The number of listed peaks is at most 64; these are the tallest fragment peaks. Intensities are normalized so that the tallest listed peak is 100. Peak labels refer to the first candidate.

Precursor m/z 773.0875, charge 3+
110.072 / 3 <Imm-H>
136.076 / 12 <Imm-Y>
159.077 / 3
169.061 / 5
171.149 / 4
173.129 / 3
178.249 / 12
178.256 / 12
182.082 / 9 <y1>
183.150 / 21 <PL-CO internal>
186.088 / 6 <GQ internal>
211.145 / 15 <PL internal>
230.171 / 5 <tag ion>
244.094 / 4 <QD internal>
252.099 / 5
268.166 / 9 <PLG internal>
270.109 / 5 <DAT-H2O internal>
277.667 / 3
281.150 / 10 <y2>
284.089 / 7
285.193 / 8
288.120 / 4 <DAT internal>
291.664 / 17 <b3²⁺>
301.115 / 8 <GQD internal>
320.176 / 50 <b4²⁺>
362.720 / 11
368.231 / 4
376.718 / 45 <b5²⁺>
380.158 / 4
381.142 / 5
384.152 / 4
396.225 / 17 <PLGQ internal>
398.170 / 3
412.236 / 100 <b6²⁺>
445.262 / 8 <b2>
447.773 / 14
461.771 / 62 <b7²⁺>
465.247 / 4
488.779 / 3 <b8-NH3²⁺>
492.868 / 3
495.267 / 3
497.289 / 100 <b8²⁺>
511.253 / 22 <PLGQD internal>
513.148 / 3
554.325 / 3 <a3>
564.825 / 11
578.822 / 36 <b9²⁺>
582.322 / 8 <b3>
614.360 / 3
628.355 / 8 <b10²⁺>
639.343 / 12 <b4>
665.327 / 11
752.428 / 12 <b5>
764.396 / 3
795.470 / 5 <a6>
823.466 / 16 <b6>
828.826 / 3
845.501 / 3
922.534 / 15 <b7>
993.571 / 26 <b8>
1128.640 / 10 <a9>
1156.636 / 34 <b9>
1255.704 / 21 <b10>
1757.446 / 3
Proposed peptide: [+229.1629]-TNHGLAVAYVPLGQDATVVY (near certain, 99%)
Mods: a TMT 6/10/11-plex tag on the N-terminus
Formula: C103[13C]4H166N25[15N]O31
Share of listed intensity explained: 83%
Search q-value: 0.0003
Measured neutral mass: 2316.241 Da
Cleavage: one end was not made by the enzyme
Order taken from the database: T1-N2, P11-V18

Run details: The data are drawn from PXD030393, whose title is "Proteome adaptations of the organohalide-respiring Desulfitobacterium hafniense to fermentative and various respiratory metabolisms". The sample was sourced from Desulfitobacterium hafniense DCB-2. Desulfitobacterium hafniense strain DCB-2 was grown in six conditions (pyruvate fermentation and five respiratory combinations of electron donors: pyruvate, lactate, H2; and acceptors: fumarate, the organohalide 3-chloro-4-hydroxyphenylacetate) to identify proteins linked to each energy metabolism. Triplicate cultures (18 samples) were split over two TMT10plex sets with a pooled bridge channel, each set fractionated into 12 OFF-Gel fractions. Experimental condition: strain: DCB-2; material: cells; extract: OFF-Gel peptide fraction; fraction: 04. Digestion enzyme: trypsin. These are HCD spectra acquired on Orbitrap Fusion Lumos.